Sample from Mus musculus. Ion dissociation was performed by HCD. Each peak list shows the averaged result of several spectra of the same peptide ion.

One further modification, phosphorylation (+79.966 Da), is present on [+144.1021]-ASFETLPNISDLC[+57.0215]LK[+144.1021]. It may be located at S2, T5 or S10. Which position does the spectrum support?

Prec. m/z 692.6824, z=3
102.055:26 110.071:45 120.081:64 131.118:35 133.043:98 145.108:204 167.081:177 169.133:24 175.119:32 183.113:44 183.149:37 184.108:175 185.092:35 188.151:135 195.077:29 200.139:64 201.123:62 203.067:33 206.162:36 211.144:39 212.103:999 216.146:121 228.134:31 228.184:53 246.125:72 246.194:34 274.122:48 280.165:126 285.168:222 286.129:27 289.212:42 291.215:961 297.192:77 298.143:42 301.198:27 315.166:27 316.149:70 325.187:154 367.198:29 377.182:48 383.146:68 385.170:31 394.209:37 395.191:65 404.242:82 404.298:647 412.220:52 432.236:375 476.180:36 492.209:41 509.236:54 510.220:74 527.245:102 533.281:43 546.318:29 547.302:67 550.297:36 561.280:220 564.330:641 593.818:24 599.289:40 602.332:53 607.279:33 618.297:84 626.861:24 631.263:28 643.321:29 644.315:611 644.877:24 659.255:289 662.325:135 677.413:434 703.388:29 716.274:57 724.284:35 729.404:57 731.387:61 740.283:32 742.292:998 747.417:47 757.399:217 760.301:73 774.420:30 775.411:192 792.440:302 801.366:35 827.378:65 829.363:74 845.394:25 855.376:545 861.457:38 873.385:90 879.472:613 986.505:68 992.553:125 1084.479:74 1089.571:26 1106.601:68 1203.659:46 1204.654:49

Checked against b2+ at 383.146 and b4+ at 659.255: S2 fits, no fit for T5. b4+ at 659.255, y6+ at 879.472 and y7+ at 992.553 can be matched with the modification on S2, but not with it on S10. The peptide is [+144.1021]-AS[+79.9663]FETLPNISDLC[+57.0215]LK[+144.1021]; the site is S2.

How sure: confident
Fragment matches: 102.055 = immonium E; 120.081 = immonium F; 133.043 = immonium C(cam); 145.108 = tag ion; 183.113 = int(IS-H2O); 183.149 = int(LP-CO); 184.108 = int(PN-CO); 188.151 = a1+; 200.139 = int(NI-CO); 201.123 = int(IS); 203.067 = int(SD); 211.144 = int(LP); 212.103 = int(PN); 216.146 = b1+; 228.134 = int(NI); 246.125 = int(LC[+57.0215]-CO); 274.122 = int(LC[+57.0215]); 285.168 = b2-H3PO4+; 291.215 = y1+; 298.143 = int(ISD-H2O); 315.166 = int(NIS); 316.149 = int(ISD); 325.187 = int(LPN); 383.146 = b2+; 404.298 = y2+; 412.220 = int(PNIS); 432.236 = b3-H3PO4+; 476.180 = int(SDLC[+57.0215]); 527.245 = int(PNISD); 546.318 = y3-H2O+; 547.302 = y3-NH3+; 561.280 = b4-H3PO4+; 564.330 = y3+; 593.818 = y9-NH3++; 602.332 = y9++; 631.263 = a4+; 659.255 = b4+; 662.325 = b5-H3PO4+; 677.413 = y4+; 742.292 = b5-H2O+; 760.301 = b5+; 774.420 = y5-H2O+; 775.411 = b6-H3PO4+; 792.440 = y5+; 845.394 = a6+; 855.376 = b6-H2O+; 861.457 = y6-H2O+; 873.385 = b6+; 879.472 = y6+; 986.505 = b8-H3PO4+; 992.553 = y7+; 1084.479 = b8+; 1089.571 = y8-NH3+; 1106.601 = y8+; 1203.659 = y9+; 1204.654 = y9+ M+1